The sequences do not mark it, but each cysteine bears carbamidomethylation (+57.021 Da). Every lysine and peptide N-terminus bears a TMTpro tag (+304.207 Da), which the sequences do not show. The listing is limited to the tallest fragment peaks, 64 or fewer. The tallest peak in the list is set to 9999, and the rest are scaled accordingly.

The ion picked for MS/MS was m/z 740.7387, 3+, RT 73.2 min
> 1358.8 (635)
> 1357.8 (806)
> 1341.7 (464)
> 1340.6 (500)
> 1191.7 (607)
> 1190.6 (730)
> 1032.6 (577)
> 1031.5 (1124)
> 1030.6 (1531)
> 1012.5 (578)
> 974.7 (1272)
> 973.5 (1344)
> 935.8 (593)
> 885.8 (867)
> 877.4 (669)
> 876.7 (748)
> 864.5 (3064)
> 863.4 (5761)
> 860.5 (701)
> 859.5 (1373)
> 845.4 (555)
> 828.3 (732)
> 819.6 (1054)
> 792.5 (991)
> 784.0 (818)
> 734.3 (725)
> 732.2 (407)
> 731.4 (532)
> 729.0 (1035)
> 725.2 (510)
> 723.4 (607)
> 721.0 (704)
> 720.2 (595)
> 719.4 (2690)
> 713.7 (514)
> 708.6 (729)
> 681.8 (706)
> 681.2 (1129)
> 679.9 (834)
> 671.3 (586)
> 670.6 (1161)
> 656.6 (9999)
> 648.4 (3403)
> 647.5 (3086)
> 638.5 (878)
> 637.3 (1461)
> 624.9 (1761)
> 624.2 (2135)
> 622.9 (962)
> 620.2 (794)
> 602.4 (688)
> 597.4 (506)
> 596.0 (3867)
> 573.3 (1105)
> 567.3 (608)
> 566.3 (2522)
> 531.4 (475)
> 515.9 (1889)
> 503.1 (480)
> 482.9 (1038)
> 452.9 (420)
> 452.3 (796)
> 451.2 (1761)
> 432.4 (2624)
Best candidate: IIAEGANGPT[Formyl]TPEADK
Probability: 0.55
Alternatives: IIAEGANGPTT[Formyl]PEADK (prob. 0.35)
Source protein: Glutamate dehydrogenase 1, mitochondrial (Glud1, P26443)
Marked peaks, assuming the first: y5++ 432.4, y1 451.2, y6++ 482.9, b8++ 515.9, b2 531.4, y2 566.3, y2 13C 567.3, y8++ 596.0, b3 602.4, y9++ 624.2, y3 637.3, y10++ 681.2, b4 731.4, b13++ 792.5, b6 859.5, b6 13C 860.5, y5 863.4, y5 13C 864.5, b15++ 885.8, b7 973.5, b8-H2O 1012.5, b8 1030.6, b8 13C 1031.5, y8 1190.6, y8 13C 1191.7, b11-NH3 1340.6, b11-NH3 13C 1341.7, b11 1357.8, b11 13C 1358.8

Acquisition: Sample source (organism): Mus musculus. Enzyme: trypsin. MS/MS on Orbitrap Eclipse, fragmentation by CID. MS2 resolution: low (0.5 m/z tolerance).